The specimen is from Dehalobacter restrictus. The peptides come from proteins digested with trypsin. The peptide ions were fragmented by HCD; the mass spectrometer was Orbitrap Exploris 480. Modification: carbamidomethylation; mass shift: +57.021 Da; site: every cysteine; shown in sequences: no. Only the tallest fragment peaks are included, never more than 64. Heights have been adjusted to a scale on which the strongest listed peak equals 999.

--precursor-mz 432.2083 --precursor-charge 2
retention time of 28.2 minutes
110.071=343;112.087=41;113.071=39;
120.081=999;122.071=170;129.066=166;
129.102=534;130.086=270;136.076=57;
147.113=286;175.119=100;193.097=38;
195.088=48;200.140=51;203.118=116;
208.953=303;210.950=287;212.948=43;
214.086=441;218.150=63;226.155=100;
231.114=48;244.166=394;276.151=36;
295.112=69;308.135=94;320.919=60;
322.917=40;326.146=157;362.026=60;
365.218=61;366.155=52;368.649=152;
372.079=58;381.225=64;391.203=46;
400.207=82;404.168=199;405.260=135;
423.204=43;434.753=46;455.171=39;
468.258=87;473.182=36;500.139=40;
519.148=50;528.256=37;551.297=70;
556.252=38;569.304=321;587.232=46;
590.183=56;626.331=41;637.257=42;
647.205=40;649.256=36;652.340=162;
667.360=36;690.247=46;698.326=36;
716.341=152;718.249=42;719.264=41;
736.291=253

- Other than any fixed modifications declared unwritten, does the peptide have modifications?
  Yes, the peptide is modified: oxidation on M2.

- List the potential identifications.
  FM[Oxidation]TSHPK (very high, 99%)

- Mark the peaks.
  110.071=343 [Imm-H];112.087=41 [?];113.071=39 [?];
120.081=999 [Imm-F];122.071=170 [?];129.066=166 [?];
129.102=534 [y1-H2O];130.086=270 [y1-NH3];136.076=57 [?];
147.113=286 [y1];175.119=100 [?];193.097=38 [?];
195.088=48 [?];200.140=51 [?];203.118=116 [?];
208.953=303 [?];210.950=287 [?];212.948=43 [?];
214.086=441 [?];218.150=63 [?];226.155=100 [y2-H2O];
231.114=48 [b2-CH4SO];244.166=394 [y2];276.151=36 [y5-H2O^2];
295.112=69 [b2];308.135=94 [int TSH-H2O];320.919=60 [?];
322.917=40 [?];326.146=157 [int TSH];362.026=60 [?];
365.218=61 [?];366.155=52 [?];368.649=152 [?];
372.079=58 [?];381.225=64 [y3];391.203=46 [?];
400.207=82 [parent-CH4SO^2];404.168=199 [?];405.260=135 [?];
423.204=43 [parent-H2O^2];434.753=46 [?];455.171=39 [?];
468.258=87 [y4];473.182=36 [int M[Oxidation]TSH];500.139=40 [?];
519.148=50 [?];528.256=37 [?];551.297=70 [y5-H2O];
556.252=38 [b5-CH4SO];569.304=321 [y5];587.232=46 [?];
590.183=56 [?];626.331=41 [?];637.257=42 [?];
647.205=40 [?];649.256=36 [?];652.340=162 [y6-CH4SO];
667.360=36 [?];690.247=46 [?];698.326=36 [y6-H2O];
716.341=152 [y6];718.249=42 [?];719.264=41 [?];
736.291=253 [?]

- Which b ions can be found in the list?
  b2.

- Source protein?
  tRNA-2-methylthio-N(6)-dimethylallyladenosine synthase (miaB, A0A857DJH1), residues 238 to 244.